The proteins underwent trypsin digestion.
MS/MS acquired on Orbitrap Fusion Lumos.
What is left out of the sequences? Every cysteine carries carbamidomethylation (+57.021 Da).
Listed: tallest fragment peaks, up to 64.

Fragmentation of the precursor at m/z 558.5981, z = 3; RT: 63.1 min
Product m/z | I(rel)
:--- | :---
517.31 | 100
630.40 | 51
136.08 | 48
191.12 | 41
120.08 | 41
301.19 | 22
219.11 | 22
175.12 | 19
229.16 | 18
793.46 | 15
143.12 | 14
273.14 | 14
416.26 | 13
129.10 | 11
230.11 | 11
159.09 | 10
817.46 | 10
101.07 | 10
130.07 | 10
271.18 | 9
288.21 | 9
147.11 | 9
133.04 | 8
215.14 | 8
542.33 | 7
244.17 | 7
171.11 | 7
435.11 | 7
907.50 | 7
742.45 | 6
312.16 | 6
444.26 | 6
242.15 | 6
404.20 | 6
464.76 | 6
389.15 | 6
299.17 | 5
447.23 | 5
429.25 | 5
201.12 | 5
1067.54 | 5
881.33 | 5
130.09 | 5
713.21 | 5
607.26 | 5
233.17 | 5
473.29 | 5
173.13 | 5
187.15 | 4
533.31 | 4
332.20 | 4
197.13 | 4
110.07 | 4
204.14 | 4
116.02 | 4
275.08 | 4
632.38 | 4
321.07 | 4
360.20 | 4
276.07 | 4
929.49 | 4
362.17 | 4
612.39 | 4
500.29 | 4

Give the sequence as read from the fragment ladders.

The uncharged mass of the precursor at m/z 558.5981 (3+) is 1672.772 Da.

y series, reading in from the C-terminus, initial value water plus a proton (19.018):
y1 175.12: +156.10 = R
y2 288.21: +113.09 = L/I
y3 416.26: +128.05 = Q
y4 517.31: +101.05 = T
y5 630.40: +113.09 = L/I
y6 793.46: +163.06 = Y
y7 907.50: +114.04 = N
y8 1067.54: +160.04 = C(+57.02)
Between the last y ion and the whole peptide (MH+): 606.24 = an unresolved gap

Here is the b series, read from the N-terminus and starting from a proton (1.007):
b2 219.11: +218.10 = a gap that may be A + F (this step gives no order)
b3 332.20: +113.09 = L/I
b4 447.23: +115.03 = D
b5 607.26: +160.03 = C(+57.02)
b7 881.33: +274.07 = a gap that may be C(+57.02) + N (this step gives no order)

Combined: <218.10>LDCCNYLTQLR. These steps give only the mass of each gap. Leu and Ile weigh the same, so both are written L.

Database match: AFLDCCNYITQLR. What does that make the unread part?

AF accounts for the 218.10 gap (calc. 218.106).
The whole peptide comes to 1672.770 Da, against 1672.772 measured.

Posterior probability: 99%
Peak identities: 175.12: y1, 288.21: y2, 416.26: y3, 517.31: y4, 630.40: y5, 793.46: y6, 907.50: y7, 1067.54: y8, 219.11: b2, 332.20: b3, 447.23: b4, 607.26: b5, 881.33: b7, 271.18: y2-NH3, 500.29: y4-NH3, 612.39: y5-H2O, 191.12: a2, 187.15: internal IT-CO, 197.13: internal IT-H2O, 215.14: internal IT, 230.11: internal TQ, 242.15: internal QL, 275.08: internal CN, 276.07: internal DC, 321.07: internal CC, 389.15: internal LDC, 435.11: internal CCN, 101.07: immonium Q, 120.08: immonium F, 133.04: immonium C(cam), 136.08: immonium Y